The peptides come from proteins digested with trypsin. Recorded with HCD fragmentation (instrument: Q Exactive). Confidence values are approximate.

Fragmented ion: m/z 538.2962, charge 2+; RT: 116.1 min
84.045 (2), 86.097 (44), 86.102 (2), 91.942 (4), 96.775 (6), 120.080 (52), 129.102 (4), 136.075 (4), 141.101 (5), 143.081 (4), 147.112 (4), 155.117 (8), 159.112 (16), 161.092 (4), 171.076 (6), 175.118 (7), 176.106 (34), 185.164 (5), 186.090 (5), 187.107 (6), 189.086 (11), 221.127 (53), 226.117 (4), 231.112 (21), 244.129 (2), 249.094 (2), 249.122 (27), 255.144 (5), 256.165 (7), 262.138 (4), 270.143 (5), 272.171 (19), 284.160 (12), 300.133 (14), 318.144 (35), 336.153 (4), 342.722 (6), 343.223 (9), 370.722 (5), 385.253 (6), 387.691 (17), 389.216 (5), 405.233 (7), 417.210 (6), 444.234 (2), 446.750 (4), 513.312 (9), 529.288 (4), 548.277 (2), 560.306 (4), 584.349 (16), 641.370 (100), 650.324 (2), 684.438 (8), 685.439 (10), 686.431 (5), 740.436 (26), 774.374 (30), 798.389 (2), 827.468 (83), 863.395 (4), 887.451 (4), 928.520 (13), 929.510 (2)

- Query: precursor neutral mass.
  1074.578 Da, obtained as 2 × (m/z − 1.00728).

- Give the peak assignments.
  175.118: y1
272.171: y2
385.253: y3
513.312: y4
584.349: y5
641.370: y6
740.436: y7
370.722: y7^2
827.468: y8
928.520: y9
249.122: b2
336.153: b3
255.144: y2-NH3
405.233: y8-H2O^2
231.112: b2-H2O
318.144: b3-H2O
417.210: b4-H2O
221.127: a2
529.288: precursor-H2O^2
159.112: int(SV-CO)
161.092: int(TS-CO)
171.076: int(TS-H2O)
187.107: int(SV)
189.086: int(TS)
226.117: int(SVG-H2O)
244.129: int(SVG)
84.045: Imm-Q-NH3
86.097: Imm-L/I
120.080: Imm-F

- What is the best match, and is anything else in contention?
  FTSVGAQIPR
Confidence in the match: secure, 99%

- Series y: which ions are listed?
  y1, y2, y3, y4, y5, y6, y7, y8 and y9.